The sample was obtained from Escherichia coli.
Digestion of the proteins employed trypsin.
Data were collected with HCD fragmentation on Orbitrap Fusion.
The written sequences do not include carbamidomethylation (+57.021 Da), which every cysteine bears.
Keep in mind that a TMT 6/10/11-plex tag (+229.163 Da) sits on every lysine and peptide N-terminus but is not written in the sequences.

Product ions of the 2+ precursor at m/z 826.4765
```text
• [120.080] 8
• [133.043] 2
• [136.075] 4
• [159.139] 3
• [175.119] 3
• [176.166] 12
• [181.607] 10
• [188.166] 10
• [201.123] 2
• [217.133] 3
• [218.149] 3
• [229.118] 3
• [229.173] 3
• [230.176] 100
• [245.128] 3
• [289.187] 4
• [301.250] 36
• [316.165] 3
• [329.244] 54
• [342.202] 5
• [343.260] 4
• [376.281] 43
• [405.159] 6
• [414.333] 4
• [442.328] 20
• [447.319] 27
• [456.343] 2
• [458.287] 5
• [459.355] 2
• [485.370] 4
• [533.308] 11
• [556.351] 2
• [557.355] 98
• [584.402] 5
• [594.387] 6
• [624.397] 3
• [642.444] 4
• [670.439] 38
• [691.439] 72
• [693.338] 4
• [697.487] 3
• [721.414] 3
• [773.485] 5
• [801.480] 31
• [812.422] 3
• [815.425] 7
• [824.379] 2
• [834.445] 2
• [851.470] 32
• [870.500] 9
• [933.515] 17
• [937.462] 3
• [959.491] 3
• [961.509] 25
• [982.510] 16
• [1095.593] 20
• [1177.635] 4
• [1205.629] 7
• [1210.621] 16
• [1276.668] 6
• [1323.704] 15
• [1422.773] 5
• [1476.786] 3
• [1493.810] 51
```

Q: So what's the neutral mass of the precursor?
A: Neutral mass = 2 × (m/z − 1.00728) = 1650.938 Da.

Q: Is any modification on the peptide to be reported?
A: None to report.

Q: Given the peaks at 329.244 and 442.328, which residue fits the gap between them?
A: Subtraction gives 113.084, which matches the residue mass of leucine or isoleucine (L/I) (113.084).

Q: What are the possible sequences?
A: VIDLMCPFAK, 0.99

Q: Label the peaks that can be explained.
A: 120.08 immonium F, 133.04 immonium C(cam), 201.12 int ID-CO, 217.13 int PF-CO, 229.12 int ID, 245.13 int PF, 301.25 a1, 316.17 int PFA, 329.24 b1, 342.20 int IDL, 376.28 y1, 405.16 int CPF, 414.33 a2, 442.33 b2, 447.32 y2, 557.36 b3, 594.39 y3, 642.44 a4, 670.44 b4, 691.44 y4, 773.49 a5, 801.48 b5, 834.45 y5-NH3, 851.47 y5, 933.52 a6, 961.51 b6, 982.51 y6, 1095.59 y7, 1177.64 a8, 1205.63 b8, 1210.62 y8, 1276.67 b9, 1323.70 y9

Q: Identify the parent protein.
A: ATP synthase subunit beta (atpD, P0ABB6), residues 133 to 142.

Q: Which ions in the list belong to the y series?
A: y1, y2, y3, y4, y5, y6, y7, y8 and y9.

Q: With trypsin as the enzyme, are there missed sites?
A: No, none.

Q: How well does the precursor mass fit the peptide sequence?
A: From the calculated m/z, 826.4694, an error of +8.6 ppm follows.